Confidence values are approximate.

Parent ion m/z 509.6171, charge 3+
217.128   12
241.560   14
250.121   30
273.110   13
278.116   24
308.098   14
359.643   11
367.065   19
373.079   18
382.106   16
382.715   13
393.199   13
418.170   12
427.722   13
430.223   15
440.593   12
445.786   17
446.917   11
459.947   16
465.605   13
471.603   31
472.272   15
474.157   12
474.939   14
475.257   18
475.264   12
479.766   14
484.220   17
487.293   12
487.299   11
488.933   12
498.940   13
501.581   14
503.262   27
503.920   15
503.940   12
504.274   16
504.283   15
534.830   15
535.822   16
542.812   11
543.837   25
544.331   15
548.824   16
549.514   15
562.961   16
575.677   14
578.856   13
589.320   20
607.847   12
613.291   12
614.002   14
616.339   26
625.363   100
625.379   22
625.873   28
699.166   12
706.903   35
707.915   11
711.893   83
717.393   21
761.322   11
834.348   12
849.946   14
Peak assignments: 250.121 (a2), 278.116 (b2), 471.603 (y12^3+), 487.293 (y9^2+), 503.262 (y5), 503.940 (parent-17^3+), 504.274 (parent-17^3+ isotope), 504.283 (b8-17^2+), 534.830 (y10-18^2+), 543.837 (y10^2+), 616.339 (y6), 625.363 (y11^2+), 706.903 (y12^2+), 717.393 (y7)
Call: NYYLKKTISRSPG (0.99)
PTMs: none; Chemical formula: C69H111N19O20; Calculated monoisotopic mass: 1525.8253 Da; Mass error: +2.7 ppm; Cleavages seen: 7 of 12; Stretches of unproven order: S9-G13

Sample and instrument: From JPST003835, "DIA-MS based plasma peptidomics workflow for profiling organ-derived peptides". The material is from Mus musculus. Recorded for this sample: material: liver; extract: endogenous peptide extract. No protease digestion was performed before the peptides were measured. Spectra were acquired on timsTOF HT.